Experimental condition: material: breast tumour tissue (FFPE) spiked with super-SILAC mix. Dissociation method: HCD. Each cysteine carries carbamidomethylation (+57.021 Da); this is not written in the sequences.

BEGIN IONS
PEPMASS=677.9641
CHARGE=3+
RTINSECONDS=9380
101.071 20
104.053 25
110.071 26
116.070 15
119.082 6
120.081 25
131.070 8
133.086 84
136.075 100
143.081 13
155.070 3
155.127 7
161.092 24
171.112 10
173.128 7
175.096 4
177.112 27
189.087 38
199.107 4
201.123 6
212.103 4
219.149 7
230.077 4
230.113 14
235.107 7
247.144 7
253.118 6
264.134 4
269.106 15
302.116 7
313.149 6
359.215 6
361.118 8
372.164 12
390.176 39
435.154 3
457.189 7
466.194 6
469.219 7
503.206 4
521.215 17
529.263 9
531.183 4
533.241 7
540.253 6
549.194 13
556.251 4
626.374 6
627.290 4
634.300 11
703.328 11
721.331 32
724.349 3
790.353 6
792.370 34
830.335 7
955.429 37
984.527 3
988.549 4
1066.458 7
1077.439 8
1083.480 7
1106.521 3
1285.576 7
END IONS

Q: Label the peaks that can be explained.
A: y2 253.118 | y3 390.176 | y4 521.215 | y5 634.300 | y6 721.331 | y7 792.370 | y8 955.429 | y9 1083.480 | y11 1285.576 | b2 189.087 | b4 435.154 | b5 549.194 | b10 1077.439 | y2-H2O 235.107 | y3-H2O 372.164 | y4-H2O 503.206 | y6-H2O 703.328 | y8-H2O 2+ 469.219 | y9-NH3 1066.458 | y9-H2O 2+ 533.241 | y14-H2O 2+ 790.353 | b3-H2O 302.116 | b5-H2O 531.183 | b8-H2O 830.335 | a2 161.092 | internal-PT-CO 171.112 | internal-SL-CO 173.128 | internal-PT 199.107 | internal-SL 201.123 | internal-NP 212.103 | internal-DN 230.077 | internal-TQ 230.113 | internal-MH 269.106 | internal-NPT 313.149 | internal-MDN 361.118 | internal-PTTTQ 529.263 | immonium Q 101.071 | immonium M 104.053 | immonium H 110.071 | immonium F 120.081 | immonium Y 136.075

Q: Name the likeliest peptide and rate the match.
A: STMDNPTTTQYASLMHSF [99%]

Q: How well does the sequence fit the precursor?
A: The calculated m/z equals 677.9644; accordingly, the error equals -0.4 ppm.

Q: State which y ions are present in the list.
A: y2, y3, y4, y5, y6, y7, y8, y9 and y11.